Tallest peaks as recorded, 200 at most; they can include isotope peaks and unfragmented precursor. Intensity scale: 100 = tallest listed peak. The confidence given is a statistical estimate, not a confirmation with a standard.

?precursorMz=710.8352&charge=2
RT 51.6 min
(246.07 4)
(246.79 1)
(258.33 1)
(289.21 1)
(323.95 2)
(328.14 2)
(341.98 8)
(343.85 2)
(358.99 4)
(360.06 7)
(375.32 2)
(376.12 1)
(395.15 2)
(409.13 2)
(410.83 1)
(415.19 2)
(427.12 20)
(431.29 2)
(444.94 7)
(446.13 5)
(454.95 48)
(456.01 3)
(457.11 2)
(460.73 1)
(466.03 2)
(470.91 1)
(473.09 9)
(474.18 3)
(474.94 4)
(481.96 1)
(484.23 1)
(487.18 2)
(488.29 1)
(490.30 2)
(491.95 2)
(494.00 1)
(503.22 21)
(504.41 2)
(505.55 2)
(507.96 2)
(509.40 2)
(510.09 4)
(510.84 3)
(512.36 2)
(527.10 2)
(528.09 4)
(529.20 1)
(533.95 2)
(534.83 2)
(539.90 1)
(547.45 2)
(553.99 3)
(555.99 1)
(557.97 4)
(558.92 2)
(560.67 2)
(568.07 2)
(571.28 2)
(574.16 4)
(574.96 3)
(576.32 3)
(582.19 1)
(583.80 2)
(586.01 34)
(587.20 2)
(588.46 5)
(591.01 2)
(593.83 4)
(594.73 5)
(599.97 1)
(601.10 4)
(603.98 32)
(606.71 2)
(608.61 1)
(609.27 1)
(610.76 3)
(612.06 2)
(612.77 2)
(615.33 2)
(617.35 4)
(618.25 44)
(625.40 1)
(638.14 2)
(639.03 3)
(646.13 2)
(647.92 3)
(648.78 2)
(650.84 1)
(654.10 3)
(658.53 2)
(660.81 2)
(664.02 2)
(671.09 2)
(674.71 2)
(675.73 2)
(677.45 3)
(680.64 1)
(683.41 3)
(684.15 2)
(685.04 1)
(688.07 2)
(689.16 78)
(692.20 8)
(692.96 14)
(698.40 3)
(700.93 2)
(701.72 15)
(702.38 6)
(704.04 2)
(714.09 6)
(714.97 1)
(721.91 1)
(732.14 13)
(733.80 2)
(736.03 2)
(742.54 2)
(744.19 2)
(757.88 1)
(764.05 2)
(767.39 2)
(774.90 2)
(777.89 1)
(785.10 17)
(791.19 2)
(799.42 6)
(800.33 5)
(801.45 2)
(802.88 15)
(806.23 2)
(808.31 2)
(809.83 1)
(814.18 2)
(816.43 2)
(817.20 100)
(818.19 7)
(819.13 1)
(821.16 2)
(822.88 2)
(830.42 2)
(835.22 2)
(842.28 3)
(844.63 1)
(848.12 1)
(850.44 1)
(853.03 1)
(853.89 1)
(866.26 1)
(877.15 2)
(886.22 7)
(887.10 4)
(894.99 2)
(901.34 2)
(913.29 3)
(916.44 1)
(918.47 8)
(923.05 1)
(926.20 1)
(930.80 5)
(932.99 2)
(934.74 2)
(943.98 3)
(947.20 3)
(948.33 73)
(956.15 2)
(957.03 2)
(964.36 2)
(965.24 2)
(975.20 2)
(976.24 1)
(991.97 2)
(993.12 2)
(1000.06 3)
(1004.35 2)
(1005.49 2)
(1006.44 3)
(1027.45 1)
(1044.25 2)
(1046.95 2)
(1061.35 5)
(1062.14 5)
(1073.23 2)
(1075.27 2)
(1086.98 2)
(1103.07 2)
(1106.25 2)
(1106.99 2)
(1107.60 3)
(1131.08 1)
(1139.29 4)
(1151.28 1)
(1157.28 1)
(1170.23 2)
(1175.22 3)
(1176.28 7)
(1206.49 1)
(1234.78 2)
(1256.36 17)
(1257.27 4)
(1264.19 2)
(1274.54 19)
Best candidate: EDDLMQADGSLVK (prob. 0.99)
Calculated mass: 1419.6552 Da
Error: +0.5 ppm
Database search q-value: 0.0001
Observed mass: 1419.656 Da
Residues whose order the peaks leave open: E1-D3, G9-S10, V12-K13
What each peak is: 246.07 [y2+ +VK]; 358.99 [y3+ +L]; 503.22 [y5+ +GS]; 618.25 [y6+ +D]; 689.16 [y7+ +A]; 817.20 [y8+ +Q]; 948.33 [y9+ +M]; 1061.35 [y10+ +L]; 360.06 [b3+ +EDD]; 473.09 [b4+ +L]; 603.98 [b5+ +M]; 732.14 [b6+ +Q]; 918.47 [b8+ +AD]; 1175.22 [b11+ +GSL]; 454.95 [b4-H2O+]; 586.01 [b5-H2O+]; 714.09 [b6-H2O+]; 785.10 [b7-H2O+]; 1256.36 [b12-H2O+]; 1274.54 [b12+ or y12-NH3+]; 701.72 [precursor-H2O++]; 456.01 [b4-H2O+ M+1]; 474.18 [b4+ M+1]; 504.41 [y5+ M+1]; 587.20 [b5-H2O+ M+1]; 714.97 [b6-H2O+ M+1]; 818.19 [y8+ M+1]

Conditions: The proteins were cleaved with trypsin. Acquired on Orbitrap Fusion Lumos with CID. Fragment masses are of low resolution, good to about 0.5 m/z.